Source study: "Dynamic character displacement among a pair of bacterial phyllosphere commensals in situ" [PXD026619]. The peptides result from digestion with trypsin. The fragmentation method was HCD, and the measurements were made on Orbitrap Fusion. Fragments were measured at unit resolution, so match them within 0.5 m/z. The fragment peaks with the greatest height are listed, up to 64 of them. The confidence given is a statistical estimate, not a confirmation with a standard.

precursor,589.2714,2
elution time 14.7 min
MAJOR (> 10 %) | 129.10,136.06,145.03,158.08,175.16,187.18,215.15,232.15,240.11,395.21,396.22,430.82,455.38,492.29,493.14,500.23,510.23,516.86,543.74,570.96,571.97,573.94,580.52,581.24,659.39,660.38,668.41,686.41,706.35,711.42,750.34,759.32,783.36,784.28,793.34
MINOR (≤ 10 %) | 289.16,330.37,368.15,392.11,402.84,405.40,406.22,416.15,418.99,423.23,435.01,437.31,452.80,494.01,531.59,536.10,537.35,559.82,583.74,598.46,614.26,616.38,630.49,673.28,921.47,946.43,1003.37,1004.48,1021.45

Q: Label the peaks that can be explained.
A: 395.21 -> y3; 783.36 -> b7; 580.52 -> prec-H2O++; 136.06 -> Imm-Y; 706.35 -> y6-NH3; 240.11 -> b2; 396.22 -> y3 isotope; 793.34 -> y7-NH3; 510.23 -> y4; 175.16 -> y1; 784.28 -> b7 isotope; 215.15 -> y2-NH3; 232.15 -> y2; 158.08 -> y1-NH3; 668.41 -> b6; 1003.37 -> b9; 368.15 -> b3; 921.47 -> y8-NH3; 946.43 -> b8; 392.11 -> b7++

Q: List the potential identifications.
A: [-17.0265]-QQQSGRDYGR
ID confidence: 99%

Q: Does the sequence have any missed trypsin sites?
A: 1 altogether: after R6.

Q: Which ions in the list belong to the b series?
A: b2, b3, b6, b7, b8 and b9.

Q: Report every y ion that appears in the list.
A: y1, y2, y3 and y4.

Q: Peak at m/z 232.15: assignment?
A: m/z 232.15 is assigned as y2, that is, the last 2 residues (GR), charge 1+.